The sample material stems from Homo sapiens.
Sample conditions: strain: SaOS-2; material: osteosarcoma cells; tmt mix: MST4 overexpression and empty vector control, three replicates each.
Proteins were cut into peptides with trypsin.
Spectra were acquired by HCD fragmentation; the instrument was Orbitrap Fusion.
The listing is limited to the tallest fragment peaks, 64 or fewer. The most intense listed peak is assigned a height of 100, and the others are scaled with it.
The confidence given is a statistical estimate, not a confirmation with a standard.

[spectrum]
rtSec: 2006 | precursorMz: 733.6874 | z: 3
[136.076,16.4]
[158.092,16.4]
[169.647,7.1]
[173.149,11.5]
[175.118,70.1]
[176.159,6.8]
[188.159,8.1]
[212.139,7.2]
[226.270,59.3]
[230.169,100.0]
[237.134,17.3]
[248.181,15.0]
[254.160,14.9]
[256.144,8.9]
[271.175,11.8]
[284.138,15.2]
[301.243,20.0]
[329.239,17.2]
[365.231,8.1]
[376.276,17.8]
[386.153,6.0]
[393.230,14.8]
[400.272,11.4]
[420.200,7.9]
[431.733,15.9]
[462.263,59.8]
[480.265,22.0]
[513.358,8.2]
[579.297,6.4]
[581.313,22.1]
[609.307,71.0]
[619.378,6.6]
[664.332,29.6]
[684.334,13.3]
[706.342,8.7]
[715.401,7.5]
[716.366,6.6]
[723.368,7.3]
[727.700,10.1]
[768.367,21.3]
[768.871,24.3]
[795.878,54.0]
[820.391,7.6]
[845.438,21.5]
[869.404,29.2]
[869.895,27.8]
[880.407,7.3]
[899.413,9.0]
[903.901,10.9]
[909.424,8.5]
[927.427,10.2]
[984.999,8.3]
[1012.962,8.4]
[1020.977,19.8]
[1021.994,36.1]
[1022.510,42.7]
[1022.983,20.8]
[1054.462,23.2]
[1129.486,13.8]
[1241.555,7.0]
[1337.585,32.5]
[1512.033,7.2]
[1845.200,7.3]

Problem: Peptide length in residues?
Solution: Residues: 17.

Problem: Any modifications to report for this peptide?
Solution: Yes, the peptide bears a TMT 6/10/11-plex tag on the N-terminus.

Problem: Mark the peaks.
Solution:
175.118,y_1 +R
462.263,y_4 +SSL
664.332,y_6 +SD
880.407,y_8 +TD
1054.462,y_10 +SS
1337.585,y_12 +PW
795.878,y_14++ +PR
903.901,y_16++ +SE
393.230,b_1 +[TMT6plex]-Y
480.265,b_2 +S
609.307,b_3 +E
431.733,b_5++ +PR
768.367,b_11++
869.404,b_13++ +SD
1012.962,b_16++ +SSL
158.092,y_1-NH3
271.175,y_2-NH3
845.438,b_5-NH3
581.313,a_3
727.700,precursor-H2O+++
254.160,internal PR
256.144,internal PW-CO
284.138,internal PW
136.076,Y immonium
230.169,cleaved tag
768.871,b_11++ 13C

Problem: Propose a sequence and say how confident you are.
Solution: [TMT6plex]-YSEPRPWSSTDSDSSLR (secure, 99%)

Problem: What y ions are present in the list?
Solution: y1, y4, y6, y8, y10, y12, y14 and y16.